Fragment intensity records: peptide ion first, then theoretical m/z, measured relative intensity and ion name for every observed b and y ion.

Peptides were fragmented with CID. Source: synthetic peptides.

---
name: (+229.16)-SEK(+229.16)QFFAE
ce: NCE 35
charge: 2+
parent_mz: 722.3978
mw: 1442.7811
mass_to_charge: [317.202, 366.166, 446.245, 466.284, 539.818, 613.353, 641.293, 648.871, 803.503, 931.561, 998.551, 1078.630, 1127.593, 1225.698]
height: [2, 2, 7, 21, 50, 100, 2, 52, 3, 4, 9, 3, 3, 2]
ion: ["b1", "y3", "b2", "b4^2", "b5^2", "b6^2", "y5", "b7^2", "b3", "b4", "y6", "b5", "y7", "b6"]

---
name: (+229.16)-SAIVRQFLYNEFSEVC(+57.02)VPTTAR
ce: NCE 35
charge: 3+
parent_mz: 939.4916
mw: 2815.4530
mass_to_charge: [501.323, 545.304, 572.856, 600.392, 644.373, 654.387, 711.409, 756.493, 775.930, 804.403, 849.464, 884.552, 892.980, 893.427, 903.472, 957.502, 1007.036, 1032.514, 1087.051, 1119.546, 1136.585, 1144.704, 1158.576, 1215.118, 1250.636, 1266.615, 1307.767, 1321.678]
height: [1, 5, 2, 1, 2, 1, 3, 1, 14, 7, 8, 2, 3, 4, 100, 8, 6, 3, 6, 4, 6, 2, 2, 1, 2, 5, 1, 2]
ion: ["b3", "y5", "b8^2", "b4", "y6", "b9^2", "b10^2", "b5", "b11^2", "y7", "b12^2", "b6", "b13^2", "y15^2", "y8", "b14^2", "b15^2", "y9", "b16^2", "y10", "b17^2", "b8", "y19^2", "y20^2", "y21^2", "y11", "b9", "b21^2"]

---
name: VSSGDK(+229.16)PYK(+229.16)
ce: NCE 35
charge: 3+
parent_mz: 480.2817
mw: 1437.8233
mass_to_charge: [187.108, 318.700, 331.161, 376.276, 402.227, 446.188, 450.753, 497.328, 532.285, 539.339, 554.842, 583.353, 626.869, 636.392, 670.385, 803.446]
height: [3, 100, 2, 15, 87, 44, 8, 19, 7, 8, 7, 14, 35, 82, 6, 26]
ion: ["b2", "y3^2", "b4", "y1", "b6^2", "b5", "b7^2", "y4^2", "b8^2", "y2", "y5^2", "y6^2", "y7^2", "y3", "y8^2", "b6"]

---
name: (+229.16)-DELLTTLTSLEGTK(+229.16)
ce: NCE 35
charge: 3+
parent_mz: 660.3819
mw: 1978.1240
mass_to_charge: [376.276, 432.255, 474.240, 477.323, 482.779, 534.345, 587.324, 640.369, 696.911, 700.408, 753.453, 776.472, 801.456, 817.974, 902.503, 1015.587, 1116.635, 1279.731]
height: [94, 6, 11, 39, 11, 100, 17, 67, 11, 28, 17, 11, 17, 17, 50, 17, 17, 11]
ion: ["y1", "y6^2", "b2", "y2", "y7^2", "y3", "b3", "y10^2", "y11^2", "b4", "y12^2", "y5", "b5", "y13^2", "b6", "b7", "b8", "y10"]

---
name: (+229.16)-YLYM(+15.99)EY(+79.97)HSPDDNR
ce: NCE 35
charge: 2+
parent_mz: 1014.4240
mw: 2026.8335
mass_to_charge: [289.162, 393.234, 404.189, 506.318, 519.216, 616.269, 663.277, 669.381, 703.301, 755.320, 761.769, 812.833, 816.416, 818.311, 840.359, 870.347, 927.368, 945.459, 1083.389, 1188.489, 1212.432, 1325.547, 1359.467, 1412.579, 1509.632, 1522.530, 1624.659, 1635.615, 1739.686, 1853.729]
height: [31, 26, 46, 44, 7, 79, 1, 51, 46, 5, 7, 6, 23, 8, 34, 12, 24, 62, 31, 24, 10, 38, 13, 29, 4, 19, 61, 18, 100, 7]
ion: ["y2", "b1", "y3", "b2", "y4", "y5", "b7^2", "b3", "y6", "b9^2", "y11^2", "b10^2", "b4", "y12^2", "y7", "b11^2", "b12^2", "b5", "y8", "b6", "y9", "b7", "y10", "b8", "b9", "y11", "b10", "y12", "b11", "b12"]

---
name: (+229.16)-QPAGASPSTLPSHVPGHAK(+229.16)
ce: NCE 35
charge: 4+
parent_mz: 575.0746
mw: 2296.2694
mass_to_charge: [246.820, 292.690, 354.540, 358.229, 369.727, 376.276, 386.891, 424.586, 447.313, 455.282, 458.268, 487.790, 519.630, 526.319, 531.306, 548.640, 579.833, 583.340, 584.372, 591.327, 615.006, 617.662, 636.375, 641.393, 647.357, 654.377, 686.899, 730.415, 738.446, 741.409, 778.941, 780.423, 822.457, 837.514, 838.462, 857.460, 886.486, 925.494, 1026.542, 1139.626]
height: [1, 5, 1, 7, 12, 12, 10, 3, 13, 3, 4, 8, 100, 19, 16, 34, 17, 9, 6, 3, 4, 5, 20, 11, 5, 30, 20, 23, 49, 56, 58, 18, 5, 4, 1, 2, 1, 1, 3, 1]
ion: ["y5^3", "y3^2", "y8^3", "b1", "y5^2", "y1", "y9^3", "y10^3", "y2", "b2", "y11^3", "y7^2", "y13^3", "b3", "y8^2", "y14^3", "y9^2", "b4", "y3", "y16^3", "y17^3", "b17^3", "y10^2", "y4", "y18^3", "b5", "y11^2", "y12^2", "y5", "b6", "y13^2", "b14^2", "y14^2", "y6", "b7", "b16^2", "y16^2", "b8", "b9", "b10"]

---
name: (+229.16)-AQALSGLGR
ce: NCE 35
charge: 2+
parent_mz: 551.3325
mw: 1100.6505
mass_to_charge: [175.119, 301.207, 345.224, 401.233, 402.246, 429.266, 489.278, 500.303, 602.362, 613.387, 673.399, 700.419, 757.441, 801.458, 870.525, 927.546]
height: [57, 57, 29, 29, 29, 57, 57, 100, 71, 71, 71, 57, 86, 86, 71, 86]
ion: ["y1", "b1", "y3", "y8^2", "y4", "b2", "y5", "b3", "y6", "b4", "y7", "b5", "b6", "y8", "b7", "b8"]

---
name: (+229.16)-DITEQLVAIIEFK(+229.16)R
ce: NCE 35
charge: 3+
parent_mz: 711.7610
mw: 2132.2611
mass_to_charge: [340.226, 345.197, 458.281, 461.290, 517.832, 532.377, 553.350, 559.329, 602.884, 659.426, 679.445, 688.371, 787.977, 808.488, 816.430, 838.501, 895.043, 921.572, 929.514, 980.082, 1028.583, 1034.656, 1099.620, 1105.693, 1204.761, 1212.704, 1325.788, 1454.830]
height: [30, 42, 24, 9, 15, 9, 30, 30, 12, 18, 30, 42, 27, 33, 100, 64, 85, 39, 58, 55, 21, 24, 30, 33, 15, 12, 3, 3]
ion: ["y3^2", "b1", "b2", "y5^2", "y6^2", "y2", "y7^2", "b3", "y8^2", "y9^2", "y3", "b4", "y11^2", "y4", "b5", "y12^2", "y13^2", "y5", "b6", "b13^2", "b7", "y6", "b8", "y7", "y8", "b9", "b10", "b11"]

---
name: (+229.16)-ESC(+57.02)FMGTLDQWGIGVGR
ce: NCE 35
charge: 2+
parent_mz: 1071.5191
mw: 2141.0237
mass_to_charge: [331.209, 359.213, 388.230, 446.245, 501.314, 558.336, 606.275, 695.351, 744.415, 753.344, 768.885, 872.474, 884.384, 892.416, 941.406, 987.501, 1042.453, 1100.585, 1155.538, 1201.632, 1258.654, 1270.565, 1389.694, 1398.623, 1536.763, 1584.702, 1641.724, 1696.793, 1754.808, 1783.825, 1910.898, 1967.919]
height: [4, 7, 5, 4, 4, 7, 9, 2, 9, 14, 4, 88, 21, 2, 11, 12, 12, 11, 7, 5, 21, 100, 18, 11, 9, 7, 4, 5, 5, 12, 4, 2]
ion: ["y3", "b1", "y4", "b2", "y5", "y6", "b3", "y13^2", "y7", "b4", "y14^2", "y8", "b5", "y16^2", "b6", "y9", "b7", "y10", "b8", "y11", "y12", "b9", "y13", "b10", "y14", "b11", "b12", "y15", "b13", "y16", "b15", "b16"]

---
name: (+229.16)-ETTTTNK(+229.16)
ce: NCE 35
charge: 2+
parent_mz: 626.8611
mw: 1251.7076
mass_to_charge: [359.213, 376.276, 397.234, 447.758, 460.260, 490.319, 561.308, 591.366, 662.356, 692.414, 763.404, 793.462, 877.446, 894.509]
height: [56, 25, 2, 6, 37, 26, 43, 54, 30, 33, 15, 45, 29, 100]
ion: ["b1", "y1", "y5^2", "y6^2", "b2", "y2", "b3", "y3", "b4", "y4", "b5", "y5", "b6", "y6"]

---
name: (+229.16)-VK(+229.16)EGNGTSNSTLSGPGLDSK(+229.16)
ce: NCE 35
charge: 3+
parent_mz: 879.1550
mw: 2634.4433
mass_to_charge: [329.239, 346.213, 374.724, 376.276, 408.273, 423.250, 436.784, 451.761, 463.308, 493.805, 495.277, 522.316, 551.819, 572.840, 578.335, 602.343, 616.356, 673.377, 686.497, 691.419, 702.880, 716.893, 746.396, 748.440, 767.417, 796.920, 815.539, 823.959, 825.431, 845.493, 867.475, 895.986, 902.514, 910.963, 944.512, 973.023, 975.484, 986.604, 989.547, 1029.565, 1043.625, 1087.079, 1102.631, 1130.595, 1144.673, 1154.113, 1203.678, 1231.705, 1290.710, 1345.748, 1404.753, 1432.780, 1491.785, 1533.827, 1646.911, 1733.943, 1790.965, 1820.919]
height: [4, 1, 2, 17, 12, 16, 2, 4, 66, 3, 4, 11, 2, 12, 28, 3, 7, 37, 9, 17, 7, 29, 10, 14, 63, 5, 56, 100, 26, 85, 63, 35, 57, 1, 3, 14, 1, 10, 83, 21, 2, 64, 19, 3, 7, 6, 15, 15, 4, 3, 1, 3, 1, 2, 3, 4, 2, 1]
ion: ["b1", "y4^2", "y5^2", "y1", "b3^2", "y6^2", "b4^2", "y7^2", "y2", "b5^2", "y8^2", "b6^2", "y9^2", "b7^2", "y3", "y10^2", "b8^2", "b9^2", "b2", "y4", "y12^2", "b10^2", "y13^2", "y5", "b11^2", "y14^2", "b3", "b12^2", "y15^2", "y6", "b13^2", "b14^2", "y7", "y17^2", "b15^2", "b16^2", "y18^2", "b5", "y8", "b17^2", "b6", "b18^2", "y9", "b19^2", "b7", "y19^2", "y10", "b8", "y11", "b9", "y12", "b10", "y13", "b11", "b12", "b13", "b14", "y17"]